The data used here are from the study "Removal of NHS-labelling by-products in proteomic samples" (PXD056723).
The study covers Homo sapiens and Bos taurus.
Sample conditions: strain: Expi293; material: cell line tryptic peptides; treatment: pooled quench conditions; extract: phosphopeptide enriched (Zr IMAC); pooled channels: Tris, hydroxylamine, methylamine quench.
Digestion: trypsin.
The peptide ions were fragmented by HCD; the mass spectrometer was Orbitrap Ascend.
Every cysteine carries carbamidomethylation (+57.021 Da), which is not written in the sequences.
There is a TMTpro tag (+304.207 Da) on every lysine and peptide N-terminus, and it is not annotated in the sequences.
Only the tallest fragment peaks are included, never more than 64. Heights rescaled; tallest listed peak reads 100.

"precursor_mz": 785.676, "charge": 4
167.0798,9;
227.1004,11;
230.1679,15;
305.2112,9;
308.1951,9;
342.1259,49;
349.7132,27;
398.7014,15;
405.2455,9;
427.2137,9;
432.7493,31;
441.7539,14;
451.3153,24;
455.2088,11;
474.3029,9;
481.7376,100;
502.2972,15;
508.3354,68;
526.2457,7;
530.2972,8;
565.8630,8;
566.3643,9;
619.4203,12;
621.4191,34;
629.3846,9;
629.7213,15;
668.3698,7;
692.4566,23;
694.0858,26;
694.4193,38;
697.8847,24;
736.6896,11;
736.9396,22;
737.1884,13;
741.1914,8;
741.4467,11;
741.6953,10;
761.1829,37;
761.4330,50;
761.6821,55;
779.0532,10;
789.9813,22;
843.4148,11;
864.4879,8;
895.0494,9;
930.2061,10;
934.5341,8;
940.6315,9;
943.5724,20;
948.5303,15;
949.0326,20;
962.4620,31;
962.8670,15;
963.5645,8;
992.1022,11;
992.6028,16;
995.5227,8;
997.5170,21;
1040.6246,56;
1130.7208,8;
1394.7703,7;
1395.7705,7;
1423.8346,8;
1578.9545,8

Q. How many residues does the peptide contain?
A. Length: 20 residues.

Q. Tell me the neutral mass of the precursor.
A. It comes to 3138.675 Da, via (m/z − 1.00728) × 4.

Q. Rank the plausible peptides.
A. GPRT[+79.9663]PS[+79.9663]PPPPIPEDIALGKK
Match probability: 98%
Close rivals: none

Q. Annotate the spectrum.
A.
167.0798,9 [n/a];
227.1004,11 [n/a];
230.1679,15 [n/a];
305.2112,9 [intact tag];
308.1951,9 [b3^2];
342.1259,49 [internal-PED];
349.7132,27 [b4-H3PO4^2];
398.7014,15 [b4^2];
405.2455,9 [internal-PPPI];
427.2137,9 [n/a];
432.7493,31 [n/a];
441.7539,14 [n/a];
451.3153,24 [y1];
455.2088,11 [internal-IPED];
474.3029,9 [n/a];
481.7376,100 [b6-H3PO4^2];
502.2972,15 [internal-PPPPI];
508.3354,68 [n/a];
526.2457,7 [internal-PEDIA];
530.2972,8 [n/a];
565.8630,8 [n/a];
566.3643,9 [n/a];
619.4203,12 [y6^2];
621.4191,34 [n/a];
629.3846,9 [y12^3];
629.7213,15 [y12^3+i];
668.3698,7 [n/a];
692.4566,23 [n/a];
694.0858,26 [y14^3];
694.4193,38 [y14^3+i];
697.8847,24 [n/a];
736.6896,11 [n/a];
736.9396,22 [n/a];
737.1884,13 [n/a];
741.1914,8 [n/a];
741.4467,11 [n/a];
741.6953,10 [n/a];
761.1829,37 [precursor-H3PO4^4];
761.4330,50 [precursor-H3PO4^4+i];
761.6821,55 [precursor-H3PO4^4+2i];
779.0532,10 [n/a];
789.9813,22 [y9^2];
843.4148,11 [n/a];
864.4879,8 [n/a];
895.0494,9 [y11^2];
930.2061,10 [n/a];
934.5341,8 [n/a];
940.6315,9 [y3];
943.5724,20 [y12^2];
948.5303,15 [n/a];
949.0326,20 [n/a];
962.4620,31 [b6-H3PO4];
962.8670,15 [n/a];
963.5645,8 [n/a];
992.1022,11 [y13^2];
992.6028,16 [y13^2+i];
995.5227,8 [n/a];
997.5170,21 [n/a];
1040.6246,56 [y14^2];
1130.7208,8 [n/a];
1394.7703,7 [n/a];
1395.7705,7 [n/a];
1423.8346,8 [n/a];
1578.9545,8 [y9]

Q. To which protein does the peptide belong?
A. Zinc finger CCCH domain-containing protein 13 (ZC3H13, Q5T200, Homo sapiens), residues 260 to 279.

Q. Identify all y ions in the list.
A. y1, y3, y6, y9, y11, y12, y13 and y14.

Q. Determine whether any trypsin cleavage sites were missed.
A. Missed after R3 and K19; count 2.